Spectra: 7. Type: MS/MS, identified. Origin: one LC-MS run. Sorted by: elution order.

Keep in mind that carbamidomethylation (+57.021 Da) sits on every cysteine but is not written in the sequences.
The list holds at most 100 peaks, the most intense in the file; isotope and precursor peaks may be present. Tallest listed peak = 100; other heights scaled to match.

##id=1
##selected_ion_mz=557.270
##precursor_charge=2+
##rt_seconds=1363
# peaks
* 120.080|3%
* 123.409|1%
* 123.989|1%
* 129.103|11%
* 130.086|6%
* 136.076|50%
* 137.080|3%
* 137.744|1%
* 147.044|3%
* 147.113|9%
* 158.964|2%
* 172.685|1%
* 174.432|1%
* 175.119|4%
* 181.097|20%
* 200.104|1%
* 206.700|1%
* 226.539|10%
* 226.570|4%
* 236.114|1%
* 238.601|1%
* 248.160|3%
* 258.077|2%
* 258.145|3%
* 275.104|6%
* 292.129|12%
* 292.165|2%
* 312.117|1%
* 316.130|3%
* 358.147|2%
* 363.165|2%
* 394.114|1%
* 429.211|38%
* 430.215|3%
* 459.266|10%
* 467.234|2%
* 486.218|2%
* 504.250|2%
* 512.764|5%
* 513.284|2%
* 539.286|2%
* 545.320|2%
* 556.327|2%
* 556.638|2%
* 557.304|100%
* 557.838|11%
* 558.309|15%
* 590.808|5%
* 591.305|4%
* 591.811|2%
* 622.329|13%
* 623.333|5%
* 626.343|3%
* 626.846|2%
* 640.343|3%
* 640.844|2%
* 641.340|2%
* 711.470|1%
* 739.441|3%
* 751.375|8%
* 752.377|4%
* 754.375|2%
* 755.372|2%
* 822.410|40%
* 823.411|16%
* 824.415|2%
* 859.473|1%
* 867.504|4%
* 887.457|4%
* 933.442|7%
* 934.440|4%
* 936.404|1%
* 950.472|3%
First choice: YQAEYGGVAR (high)
Monoisotopic mass: 1112.5251 Da | Observed mass: 1112.525 Da | Order not fixed by the main ion series: G6-A9
Fragment assignments: 175.119 = y1, 459.266 = y5, 622.329 = y6, 751.375 = y7, 822.410 = y8, 950.472 = y9, 292.129 = b2, 363.165 = b3, 933.442 = y9-17, 275.104 = b2-17, 200.104 = int QA, 136.076 = immonium Y, 137.080 = immonium Y iso1, 623.333 = y6 iso1, 752.377 = y7 iso1, 823.411 = y8 iso1, 824.415 = y8 iso2, 934.440 = y9-17 iso1

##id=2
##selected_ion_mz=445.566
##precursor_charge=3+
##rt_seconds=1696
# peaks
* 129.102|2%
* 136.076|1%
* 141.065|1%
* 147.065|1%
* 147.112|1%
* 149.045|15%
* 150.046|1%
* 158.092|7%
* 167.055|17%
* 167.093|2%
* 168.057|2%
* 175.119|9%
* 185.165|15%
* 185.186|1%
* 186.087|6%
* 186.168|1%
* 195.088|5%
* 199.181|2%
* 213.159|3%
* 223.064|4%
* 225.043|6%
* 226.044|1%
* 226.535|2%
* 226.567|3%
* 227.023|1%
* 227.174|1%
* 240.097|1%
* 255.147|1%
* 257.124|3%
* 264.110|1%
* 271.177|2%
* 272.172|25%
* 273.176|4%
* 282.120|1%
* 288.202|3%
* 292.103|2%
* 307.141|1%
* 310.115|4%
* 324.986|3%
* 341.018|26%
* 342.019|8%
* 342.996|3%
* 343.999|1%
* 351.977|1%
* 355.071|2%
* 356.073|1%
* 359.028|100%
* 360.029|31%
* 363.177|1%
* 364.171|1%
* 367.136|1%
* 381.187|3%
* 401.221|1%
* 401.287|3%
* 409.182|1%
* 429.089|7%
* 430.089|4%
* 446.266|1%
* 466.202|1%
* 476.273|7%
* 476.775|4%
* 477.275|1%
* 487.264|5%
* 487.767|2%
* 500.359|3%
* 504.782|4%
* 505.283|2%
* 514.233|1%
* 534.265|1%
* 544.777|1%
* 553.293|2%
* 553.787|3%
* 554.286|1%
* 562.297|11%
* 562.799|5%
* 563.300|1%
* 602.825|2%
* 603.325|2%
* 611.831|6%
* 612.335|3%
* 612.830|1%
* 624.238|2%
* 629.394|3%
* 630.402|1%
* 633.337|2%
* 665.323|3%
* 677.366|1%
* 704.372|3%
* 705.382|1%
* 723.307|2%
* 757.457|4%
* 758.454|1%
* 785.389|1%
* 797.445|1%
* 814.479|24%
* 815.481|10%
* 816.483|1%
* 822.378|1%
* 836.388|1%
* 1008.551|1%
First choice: YYGNVAEHIIR (fairly high)
Monoisotopic mass: 1333.6779 Da | Observed mass: 1333.676 Da | Order not fixed by the main ion series: N4-H8
Fragment assignments: 175.119 = y1, 288.202 = y2, 401.287 = y3, 476.273 = y8^2+, 1008.551 = y9, 504.782 = y9^2+, 158.092 = y1-17, 271.177 = y2-17, 136.076 = immonium Y, 476.775 = y8^2+ iso1, 477.275 = y8^2+ iso2, 505.283 = y9^2+ iso1
Likely also present: NAAVFDPR (2+, m/z 445.23): 186.087 = b2, 257.124 = b3, 272.172 = y2, 534.265 = y4, 633.337 = y5, 704.372 = y6

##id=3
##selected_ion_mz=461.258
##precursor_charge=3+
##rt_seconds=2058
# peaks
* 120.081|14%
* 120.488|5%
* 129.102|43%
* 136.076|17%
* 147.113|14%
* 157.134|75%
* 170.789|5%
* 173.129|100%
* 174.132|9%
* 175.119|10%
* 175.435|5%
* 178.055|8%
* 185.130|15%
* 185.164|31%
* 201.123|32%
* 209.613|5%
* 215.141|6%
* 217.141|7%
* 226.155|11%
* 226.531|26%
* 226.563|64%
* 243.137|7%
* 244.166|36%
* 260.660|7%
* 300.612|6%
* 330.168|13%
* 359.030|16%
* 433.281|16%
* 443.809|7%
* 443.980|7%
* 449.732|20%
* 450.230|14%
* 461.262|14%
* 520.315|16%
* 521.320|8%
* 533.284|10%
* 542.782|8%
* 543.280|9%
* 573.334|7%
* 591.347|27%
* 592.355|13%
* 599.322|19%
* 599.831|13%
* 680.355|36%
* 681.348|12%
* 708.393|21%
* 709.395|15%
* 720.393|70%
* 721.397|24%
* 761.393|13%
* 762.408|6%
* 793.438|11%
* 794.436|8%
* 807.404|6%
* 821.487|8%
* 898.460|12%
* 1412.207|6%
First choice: AILSVHQNQFPK (high)
Monoisotopic mass: 1380.7514 Da | Observed mass: 1380.752 Da | Order not fixed by the main ion series: A1-I2, S4-V5, Q7-F10
Fragment assignments: 147.113 = y1, 244.166 = y2, 761.393 = y6, 898.460 = y7, 449.732 = y7^2+, 542.782 = y9^2+, 599.322 = y10^2+, 185.130 = b2, 129.102 = y1-18, 226.155 = y2-18, 157.134 = a2, 461.262 = precursor^3+, 120.081 = immonium F, 450.230 = y7^2+ iso1, 543.280 = y9^2+ iso1

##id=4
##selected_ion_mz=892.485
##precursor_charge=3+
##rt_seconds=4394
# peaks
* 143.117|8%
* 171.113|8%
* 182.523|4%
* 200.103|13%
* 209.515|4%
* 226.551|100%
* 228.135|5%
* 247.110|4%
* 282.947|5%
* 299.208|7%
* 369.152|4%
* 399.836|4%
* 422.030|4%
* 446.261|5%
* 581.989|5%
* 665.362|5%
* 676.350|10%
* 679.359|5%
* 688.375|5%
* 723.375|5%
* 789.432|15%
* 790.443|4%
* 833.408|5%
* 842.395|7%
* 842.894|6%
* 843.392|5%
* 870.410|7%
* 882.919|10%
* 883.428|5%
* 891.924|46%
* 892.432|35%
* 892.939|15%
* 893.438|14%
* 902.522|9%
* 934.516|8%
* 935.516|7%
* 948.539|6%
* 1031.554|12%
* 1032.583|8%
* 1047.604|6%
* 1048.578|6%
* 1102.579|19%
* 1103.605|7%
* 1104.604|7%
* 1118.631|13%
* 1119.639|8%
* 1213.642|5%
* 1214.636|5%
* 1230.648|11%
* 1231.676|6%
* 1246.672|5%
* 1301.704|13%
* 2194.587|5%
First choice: VAGVQIHTQLAQQAQAEILTEDALK (high)
Monoisotopic mass: 2674.4290 Da | Observed mass: 2674.433 Da | Order not fixed by the main ion series: V1-A2, V4-Q9, T20-E21, D22-K25
Fragment assignments: 446.261 = y4, 676.350 = y6, 789.432 = y7, 902.522 = y8, 1031.554 = y9, 1102.579 = y10, 1230.648 = y11, 1301.704 = y12, 171.113 = b2, 228.135 = b3, 934.516 = b9, 1047.604 = b10, 1118.631 = b11, 1246.672 = b12, 1213.642 = y11-17, 688.375 = b7-17, 679.359 = b13-17^2+, 143.117 = a2, 200.103 = int AQ, 935.516 = b9 iso1, 1119.639 = b11 iso1, 1214.636 = y11-17 iso1

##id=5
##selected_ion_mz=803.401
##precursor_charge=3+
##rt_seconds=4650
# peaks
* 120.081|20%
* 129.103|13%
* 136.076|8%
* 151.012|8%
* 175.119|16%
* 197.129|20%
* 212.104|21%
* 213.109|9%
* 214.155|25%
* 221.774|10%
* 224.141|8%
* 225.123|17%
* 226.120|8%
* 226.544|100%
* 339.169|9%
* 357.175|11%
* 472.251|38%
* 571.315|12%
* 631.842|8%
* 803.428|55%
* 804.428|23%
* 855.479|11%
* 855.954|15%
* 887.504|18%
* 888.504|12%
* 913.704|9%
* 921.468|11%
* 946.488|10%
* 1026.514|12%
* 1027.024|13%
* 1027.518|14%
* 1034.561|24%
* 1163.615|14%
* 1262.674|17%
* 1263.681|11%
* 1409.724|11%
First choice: QLDPNMTAQFVEFSTKVPAER (fairly high)
Monoisotopic mass: 2407.1842 Da | Observed mass: 2407.181 Da | Order not fixed by the main ion series: Q1-D3, P4-Q9, S14-K16, P18-E20
Fragment assignments: 175.119 = y1, 472.251 = y4, 571.315 = y5, 887.504 = y8, 1034.561 = y9, 1163.615 = y10, 1262.674 = y11, 631.842 = y11^2+, 1409.724 = y12, 1026.514 = y18^2+, 357.175 = b3, 224.141 = b2-18, 225.123 = b2-17, 339.169 = b3-18, 214.155 = a2, 197.129 = int VP, 212.104 = int PN, 120.081 = immonium F, 888.504 = y8 iso1, 1027.024 = y18^2+ iso1, 1027.518 = y18^2+ iso2, 1263.681 = y11 iso1

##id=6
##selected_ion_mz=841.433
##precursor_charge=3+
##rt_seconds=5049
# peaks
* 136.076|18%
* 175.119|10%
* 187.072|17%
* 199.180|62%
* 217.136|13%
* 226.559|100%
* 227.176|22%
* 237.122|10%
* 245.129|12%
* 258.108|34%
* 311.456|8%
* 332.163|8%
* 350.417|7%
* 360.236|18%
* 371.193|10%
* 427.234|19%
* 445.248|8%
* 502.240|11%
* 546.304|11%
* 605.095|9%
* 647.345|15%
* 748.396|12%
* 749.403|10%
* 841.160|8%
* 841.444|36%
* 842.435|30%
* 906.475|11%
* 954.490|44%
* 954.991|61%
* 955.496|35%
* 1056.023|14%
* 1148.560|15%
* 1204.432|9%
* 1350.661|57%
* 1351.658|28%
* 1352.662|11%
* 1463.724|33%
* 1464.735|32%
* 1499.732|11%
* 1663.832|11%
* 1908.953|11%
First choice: ILGEAMPFSIIGSTEEVTTADGRK (fairly high)
Monoisotopic mass: 2521.2734 Da | Observed mass: 2521.277 Da | Order not fixed by the main ion series: G3-M6, P7-F8, S9-I10, G12-V17, A20-D21, G22-K24
Fragment assignments: 360.236 = y3, 546.304 = y5, 647.345 = y6, 748.396 = y7, 1350.661 = y13, 1463.724 = y14, 1663.832 = y16, 954.490 = y18^2+, 1148.560 = y22^2+, 227.176 = b2, 199.180 = a2, 187.072 = int GE, 217.136 = int PF-28, 245.129 = int PF, 258.108 = int GEA, 332.163 = int PFS, 371.193 = int LGEA, 445.248 = int PFSI, 749.403 = y7 iso1, 954.991 = y18^2+ iso1, 955.496 = y18^2+ iso2, 1351.658 = y13 iso1, 1352.662 = y13 iso2, 1464.735 = y14 iso1

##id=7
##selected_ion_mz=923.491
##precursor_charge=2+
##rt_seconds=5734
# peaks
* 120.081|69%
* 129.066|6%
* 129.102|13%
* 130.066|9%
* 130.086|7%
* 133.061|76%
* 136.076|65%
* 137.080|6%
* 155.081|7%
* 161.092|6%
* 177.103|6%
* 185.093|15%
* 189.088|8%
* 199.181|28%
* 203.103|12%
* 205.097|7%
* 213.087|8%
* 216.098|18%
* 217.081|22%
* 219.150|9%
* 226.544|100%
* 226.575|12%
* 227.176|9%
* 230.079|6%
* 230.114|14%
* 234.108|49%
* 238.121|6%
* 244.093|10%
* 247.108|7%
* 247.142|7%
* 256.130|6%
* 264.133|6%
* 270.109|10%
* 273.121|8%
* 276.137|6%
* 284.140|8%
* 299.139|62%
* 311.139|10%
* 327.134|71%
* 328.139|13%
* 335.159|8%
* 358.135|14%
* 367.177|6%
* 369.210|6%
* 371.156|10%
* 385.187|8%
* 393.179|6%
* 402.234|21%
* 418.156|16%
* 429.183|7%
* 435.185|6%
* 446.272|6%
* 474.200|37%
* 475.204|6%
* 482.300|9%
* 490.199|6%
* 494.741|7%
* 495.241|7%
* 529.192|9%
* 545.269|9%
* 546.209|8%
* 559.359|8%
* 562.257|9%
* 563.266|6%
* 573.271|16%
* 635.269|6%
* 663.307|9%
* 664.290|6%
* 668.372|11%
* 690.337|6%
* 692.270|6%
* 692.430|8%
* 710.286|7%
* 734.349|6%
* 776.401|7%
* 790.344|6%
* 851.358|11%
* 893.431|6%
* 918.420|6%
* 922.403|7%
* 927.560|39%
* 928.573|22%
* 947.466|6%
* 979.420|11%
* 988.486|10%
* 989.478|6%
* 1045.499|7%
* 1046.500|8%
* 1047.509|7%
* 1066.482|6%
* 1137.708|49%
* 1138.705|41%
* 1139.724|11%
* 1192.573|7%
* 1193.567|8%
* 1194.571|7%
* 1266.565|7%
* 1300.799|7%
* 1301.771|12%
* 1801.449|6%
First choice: STNDQYPIPTGLLWIK (fairly high)
Monoisotopic mass: 1844.9672 Da | Observed mass: 1844.967 Da | Order not fixed by the main ion series: S1-T2, N3-D4, P7-I8, P9-L12, W14-K16
Fragment assignments: 446.272 = y3, 559.359 = y4, 927.560 = y8, 1137.708 = y10, 189.088 = b2, 418.156 = b4, 546.209 = b5, 129.102 = y1-18, 130.086 = y1-17, 529.192 = b5-17, 161.092 = a2, 136.076 = immonium Y, 137.080 = immonium Y iso1, 1138.705 = y10 iso1
Likely also present: YYFVYDAGSSQVGFATTQYTDATTN (3+, m/z 924.08): 133.061 = y1, 234.108 = y2, 327.134 = b2, 474.200 = b3, 573.271 = b4, 851.358 = b6, 922.403 = b7, 979.420 = b8

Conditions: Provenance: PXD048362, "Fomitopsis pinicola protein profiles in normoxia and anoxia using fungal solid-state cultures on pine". Organism: Fomitopsis pinicola. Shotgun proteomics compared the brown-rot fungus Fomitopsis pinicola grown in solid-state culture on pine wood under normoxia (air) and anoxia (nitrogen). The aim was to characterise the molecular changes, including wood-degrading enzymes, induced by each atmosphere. Protein cleavage by trypsin. The instrument used was Orbitrap Exploris 480.